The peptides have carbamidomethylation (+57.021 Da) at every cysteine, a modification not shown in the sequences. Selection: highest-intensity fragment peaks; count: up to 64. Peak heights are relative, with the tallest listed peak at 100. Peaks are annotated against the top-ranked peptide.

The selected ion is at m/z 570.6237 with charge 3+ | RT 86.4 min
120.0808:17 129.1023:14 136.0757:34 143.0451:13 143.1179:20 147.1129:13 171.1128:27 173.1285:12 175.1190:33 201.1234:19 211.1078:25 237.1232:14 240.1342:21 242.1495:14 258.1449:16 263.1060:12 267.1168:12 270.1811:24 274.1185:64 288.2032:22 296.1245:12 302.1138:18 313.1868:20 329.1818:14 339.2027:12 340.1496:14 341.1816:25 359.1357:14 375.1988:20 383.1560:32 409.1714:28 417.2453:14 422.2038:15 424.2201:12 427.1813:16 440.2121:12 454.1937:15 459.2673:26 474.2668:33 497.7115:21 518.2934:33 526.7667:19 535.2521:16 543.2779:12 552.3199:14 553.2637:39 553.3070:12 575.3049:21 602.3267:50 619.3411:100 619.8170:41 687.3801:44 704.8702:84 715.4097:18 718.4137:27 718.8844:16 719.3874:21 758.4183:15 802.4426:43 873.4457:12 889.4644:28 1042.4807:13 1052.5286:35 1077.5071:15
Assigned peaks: 175.1190 = y1 +R, 288.2032 = y2 +I, 417.2453 = y3 +E, 518.2934 = y4 +T, 619.3411 = y5 +T, 718.4137 = y6 +V, 1077.5071 = y9 +N(deam)N(deam)E, 171.1128 = b2 +VA, 270.1811 = b3 +V, 143.1179 = a2, 136.0757 = immonium Y
Proposed sequence: VAVVTYN(deam)N(deam)EVTTEIR
Estimated probability: 95%
Mods: deamidation on N7 and deamidation on N8; Monoisotopic mass: 1708.8519 Da; Precursor error: -1.6 ppm; Backbone bonds with an ion: 9 of 14; Protein match: Collagen alpha-3(VI) chain (COL6A3, P12111); Position in protein: 2445-2459; Measured neutral mass: 1708.849 Da

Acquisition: Species sampled: Homo sapiens. Experimental condition: material: intervertebral disc; extract: 4M guanidine hydrochloride extract, tryptic peptides; fraction: high pH reversed-phase fraction 2. The digestion used trypsin. The fragmentation method was HCD, and the measurements were made on Orbitrap Fusion Lumos.